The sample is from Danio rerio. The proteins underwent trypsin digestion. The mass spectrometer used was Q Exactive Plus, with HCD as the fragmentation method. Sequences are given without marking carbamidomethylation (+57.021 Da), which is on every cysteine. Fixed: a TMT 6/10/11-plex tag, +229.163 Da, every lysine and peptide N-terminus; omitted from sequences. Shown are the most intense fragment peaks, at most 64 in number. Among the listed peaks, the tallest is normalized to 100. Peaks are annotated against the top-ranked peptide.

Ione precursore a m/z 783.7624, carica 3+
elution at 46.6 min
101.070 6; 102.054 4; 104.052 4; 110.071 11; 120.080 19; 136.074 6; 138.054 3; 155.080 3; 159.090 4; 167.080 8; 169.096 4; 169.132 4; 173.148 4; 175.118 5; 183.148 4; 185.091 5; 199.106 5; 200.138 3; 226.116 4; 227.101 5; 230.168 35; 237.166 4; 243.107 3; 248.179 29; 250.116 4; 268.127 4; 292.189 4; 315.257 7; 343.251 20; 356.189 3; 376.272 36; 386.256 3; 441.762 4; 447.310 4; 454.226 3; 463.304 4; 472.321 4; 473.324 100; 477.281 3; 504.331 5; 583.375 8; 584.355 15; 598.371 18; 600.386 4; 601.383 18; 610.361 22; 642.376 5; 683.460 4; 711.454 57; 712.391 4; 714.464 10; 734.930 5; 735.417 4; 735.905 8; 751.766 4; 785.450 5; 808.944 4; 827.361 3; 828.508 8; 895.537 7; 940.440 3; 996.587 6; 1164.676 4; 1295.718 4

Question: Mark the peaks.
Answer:
101.070 → immonium Q
104.052 → immonium M
167.080 → int(PS-H2O)
185.091 → int(PS)
226.116 → int(QP)
230.168 → cleaved tag
237.166 → y2^2
243.107 → int(QN)
315.257 → a1
343.251 → b1
356.189 → int(QNI)
376.272 → y1
473.324 → y2
583.375 → y3-H2O
584.355 → y3-NH3
598.371 → b4
601.383 → y3
683.460 → a5
711.454 → b5
714.464 → y4
828.508 → y5
895.537 → b7
996.587 → b8
1164.676 → b10-H3PO4
1295.718 → b11-H3PO4

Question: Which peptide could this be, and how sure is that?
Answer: {"LPSALPSTVS(+79.97)MQNIQPK": "probable, 95%"}